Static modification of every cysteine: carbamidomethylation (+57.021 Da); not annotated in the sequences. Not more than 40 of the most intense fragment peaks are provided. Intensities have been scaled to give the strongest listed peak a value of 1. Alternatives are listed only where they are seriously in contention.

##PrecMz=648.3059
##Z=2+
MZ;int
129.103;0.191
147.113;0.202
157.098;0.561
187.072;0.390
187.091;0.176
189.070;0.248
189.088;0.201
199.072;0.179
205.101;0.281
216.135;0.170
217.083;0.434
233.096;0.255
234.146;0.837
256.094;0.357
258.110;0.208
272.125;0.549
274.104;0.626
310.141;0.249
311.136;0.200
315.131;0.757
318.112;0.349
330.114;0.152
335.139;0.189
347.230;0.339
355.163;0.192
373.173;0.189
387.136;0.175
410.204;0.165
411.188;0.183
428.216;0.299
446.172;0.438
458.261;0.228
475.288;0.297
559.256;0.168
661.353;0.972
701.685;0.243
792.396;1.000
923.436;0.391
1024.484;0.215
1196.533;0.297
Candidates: {"VGDTMMGEQISK": "secure, 99%"}
PTMs: none | Chemical formula: C52H90N14O20S2 | Explained intensity: 86% | Backbone bonds with an ion: 10 of 11 | Protein match: Prostaglandin reductase 1 (MGAL_10B049295, A0A8B6GK88) | Residues: 60-71 | Precursor neutral mass: 1294.597 Da | Order not shown by the fragments: G7-E8
Annotation:
  129.103 a2
  147.113 y1
  157.098 b2
  187.072 internal GE
  189.070 internal MG
  189.088 internal DT-CO
  199.072 internal DT-H2O
  205.101 internal TM-CO
  216.135 y2-H2O
  217.083 internal DT
  233.096 internal TM
  234.146 y2
  256.094 internal GDT-H2O
  258.110 internal EQ
  272.125 b3
  274.104 internal GDT
  315.131 internal GEQ
  318.112 internal MGE
  347.230 y3
  355.163 b4-H2O
  373.173 b4
  428.216 internal GEQI
  446.172 internal MGEQ
  458.261 y4-NH3
  475.288 y4
  661.353 y6
  792.396 y7
  923.436 y8
  1024.484 y9
  1196.533 y11

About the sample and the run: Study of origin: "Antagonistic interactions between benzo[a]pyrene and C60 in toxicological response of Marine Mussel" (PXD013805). Sample source (organism): Mytilus galloprovincialis. Marine mussels were exposed for 3 days to benzo[a]pyrene, fullerene (nC60) or mixtures of benzo[a]pyrene with 1 mg/L nC60, against a DMSO vehicle control, to study the interaction of the two contaminants. Label-free shotgun proteomics of digestive gland tissue (3 pooled mussels per replicate) was used alongside DNA damage biomarkers and chemical uptake measurements. Recorded for this sample: material: digestive gland. Peptides were produced with trypsin as the protease. Mass spectrometer used: LTQ Orbitrap Velos.